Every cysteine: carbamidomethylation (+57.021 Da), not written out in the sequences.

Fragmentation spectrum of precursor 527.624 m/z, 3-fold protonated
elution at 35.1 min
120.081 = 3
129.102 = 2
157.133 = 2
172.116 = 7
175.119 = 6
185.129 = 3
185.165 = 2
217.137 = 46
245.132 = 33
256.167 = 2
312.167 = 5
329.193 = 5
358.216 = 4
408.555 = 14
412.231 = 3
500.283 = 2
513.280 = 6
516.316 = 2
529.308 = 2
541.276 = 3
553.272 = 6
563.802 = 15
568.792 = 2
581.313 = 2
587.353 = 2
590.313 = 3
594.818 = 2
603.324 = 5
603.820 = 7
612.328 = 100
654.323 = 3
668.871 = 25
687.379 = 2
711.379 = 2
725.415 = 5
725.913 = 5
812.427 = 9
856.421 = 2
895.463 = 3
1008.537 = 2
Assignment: MLLPTGRPGETVPGR (prob. 0.99)
Mods: none; Chemical formula: C68H117N21O20S; Calculated mass: 1579.8504 Da; Matched intensity: 84%; Bond coverage: 9 of 14; Species: Frankia alni; Precursor neutral mass: 1579.850 Da; Stretches of unproven order: G6-R7, P8-E10, T11-V12, P13-G14
Matched peaks:
mz,ion
175.12,y1 +R
329.19,y3 +PG
529.31,y5 +TV
812.43,y8 +PGE
513.28,y10++ +GR
563.80,y11++ +T
612.33,y12++ +P
408.56,y12+++
668.87,y13++ +L
725.42,y14++ +L
245.13,b2 +ML
358.22,b3 +L
312.17,y3-NH3
603.32,y12-H2O++
603.82,y12-NH3++
568.79,b11-NH3++
217.14,a2
412.23,internal PTGR
725.91,y14++ M+1

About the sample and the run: The sample was taken from Frankia alni ACN14a. Conditions of this sample: strain: ACN14a. Digestion: trypsin. Spectra were acquired on Q Exactive.